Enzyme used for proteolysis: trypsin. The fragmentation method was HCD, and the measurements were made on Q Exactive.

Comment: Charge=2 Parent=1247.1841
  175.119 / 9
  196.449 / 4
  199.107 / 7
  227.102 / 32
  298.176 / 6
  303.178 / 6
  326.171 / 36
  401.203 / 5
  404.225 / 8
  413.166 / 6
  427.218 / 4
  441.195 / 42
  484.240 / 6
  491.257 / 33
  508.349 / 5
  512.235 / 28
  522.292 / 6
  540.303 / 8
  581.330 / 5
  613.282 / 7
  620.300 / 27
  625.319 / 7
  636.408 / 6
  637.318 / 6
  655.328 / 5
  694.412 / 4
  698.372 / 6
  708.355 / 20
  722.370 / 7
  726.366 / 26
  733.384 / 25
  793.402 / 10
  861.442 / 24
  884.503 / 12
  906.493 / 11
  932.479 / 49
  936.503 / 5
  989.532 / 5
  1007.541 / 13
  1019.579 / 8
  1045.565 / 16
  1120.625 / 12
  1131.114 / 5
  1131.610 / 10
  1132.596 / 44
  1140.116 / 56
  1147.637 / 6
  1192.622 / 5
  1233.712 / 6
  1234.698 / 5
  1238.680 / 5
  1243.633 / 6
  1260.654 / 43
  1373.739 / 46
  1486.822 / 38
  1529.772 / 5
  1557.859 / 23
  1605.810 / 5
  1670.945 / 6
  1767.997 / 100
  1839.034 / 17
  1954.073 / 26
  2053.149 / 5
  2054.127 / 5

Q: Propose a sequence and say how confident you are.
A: LTPEVDAPLALLQSIAQLESTQR (confidence 0.99)

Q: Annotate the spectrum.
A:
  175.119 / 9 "y1"
  196.449 / 4 "?"
  199.107 / 7 "internal TP"
  227.102 / 32 "internal PE"
  298.176 / 6 "?"
  303.178 / 6 "y2"
  326.171 / 36 "internal PEV"
  401.203 / 5 "?"
  404.225 / 8 "y3"
  413.166 / 6 "?"
  427.218 / 4 "internal TPEV"
  441.195 / 42 "internal PEVD"
  484.240 / 6 "?"
  491.257 / 33 "y4"
  508.349 / 5 "internal PLALL"
  512.235 / 28 "internal PEVDA"
  522.292 / 6 "b5-18"
  540.303 / 8 "b5"
  581.330 / 5 "?"
  613.282 / 7 "?"
  620.300 / 27 "y5"
  625.319 / 7 "?"
  636.408 / 6 "internal PLALLQ"
  637.318 / 6 "b6-18"
  655.328 / 5 "b6"
  694.412 / 4 "?"
  698.372 / 6 "a7"
  708.355 / 20 "b7-18"
  722.370 / 7 "?"
  726.366 / 26 "b7"
  733.384 / 25 "y6"
  793.402 / 10 "?"
  861.442 / 24 "y7"
  884.503 / 12 "y16^2"
  906.493 / 11 "?"
  932.479 / 49 "y8"
  936.503 / 5 "b9"
  989.532 / 5 "b10-18"
  1007.541 / 13 "b10"
  1019.579 / 8 "?"
  1045.565 / 16 "y9"
  1120.625 / 12 "b11"
  1131.114 / 5 "y21-18^2"
  1131.610 / 10 "y21-17^2"
  1132.596 / 44 "y10"
  1140.116 / 56 "y21^2"
  1147.637 / 6 "?"
  1192.622 / 5 "?"
  1233.712 / 6 "b12"
  1234.698 / 5 "?"
  1238.680 / 5 "?"
  1243.633 / 6 "y11-17"
  1260.654 / 43 "y11"
  1373.739 / 46 "y12"
  1486.822 / 38 "y13"
  1529.772 / 5 "?"
  1557.859 / 23 "y14"
  1605.810 / 5 "?"
  1670.945 / 6 "y15"
  1767.997 / 100 "y16"
  1839.034 / 17 "y17"
  1954.073 / 26 "y18"
  2053.149 / 5 "?"
  2054.127 / 5 "?"

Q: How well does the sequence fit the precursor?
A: Error in ppm: +2.0 (calculated m/z 1247.1816).